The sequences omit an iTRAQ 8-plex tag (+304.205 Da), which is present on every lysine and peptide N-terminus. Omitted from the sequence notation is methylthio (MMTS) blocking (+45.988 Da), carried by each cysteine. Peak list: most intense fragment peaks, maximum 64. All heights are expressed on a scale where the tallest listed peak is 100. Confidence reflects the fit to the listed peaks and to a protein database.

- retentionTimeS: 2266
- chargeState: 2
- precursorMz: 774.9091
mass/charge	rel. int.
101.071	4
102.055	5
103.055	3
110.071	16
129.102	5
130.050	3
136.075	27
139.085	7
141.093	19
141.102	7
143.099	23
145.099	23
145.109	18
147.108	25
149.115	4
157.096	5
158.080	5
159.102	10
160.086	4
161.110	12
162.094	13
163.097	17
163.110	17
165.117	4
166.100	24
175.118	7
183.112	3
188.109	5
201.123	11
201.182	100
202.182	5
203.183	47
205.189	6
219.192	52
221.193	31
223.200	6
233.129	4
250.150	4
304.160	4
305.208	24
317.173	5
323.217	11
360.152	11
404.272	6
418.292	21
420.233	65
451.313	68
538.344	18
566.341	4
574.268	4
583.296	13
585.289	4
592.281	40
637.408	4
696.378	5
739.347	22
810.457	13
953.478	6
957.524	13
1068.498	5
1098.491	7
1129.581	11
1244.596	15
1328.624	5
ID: N[+0.9840]GDFPFDK
Conf.: confident
Mods: deamidation on N1; Calculated monoisotopic mass: 1547.8081 Da; Precursor error: -2.9 ppm; Explained intensity: 28%; Cleavages seen: 5 of 7; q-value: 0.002; Order not fixed by the main ion series: G2-D3, P5-F6
Explained peaks:
tag ion	305.208
int(DFP)	360.152
b1+	420.233
y1+	451.313
y2+	566.341
b3-H2O+	574.268
b3+	592.281
y3-NH3+	696.378
b4+	739.347
y4+	810.457
y5+	957.524
b7+	1098.491

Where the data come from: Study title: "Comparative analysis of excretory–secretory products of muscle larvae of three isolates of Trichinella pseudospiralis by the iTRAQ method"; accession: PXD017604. Sampled organism(s): Trichinella pseudospiralis. Sample conditions: material: excretory-secretory products of muscle larvae; time: muscle larva stage; isolates mixed: USA, Australia, Russia (2 channels each). Proteins were subjected to digestion with trypsin. Data were collected on Q Exactive.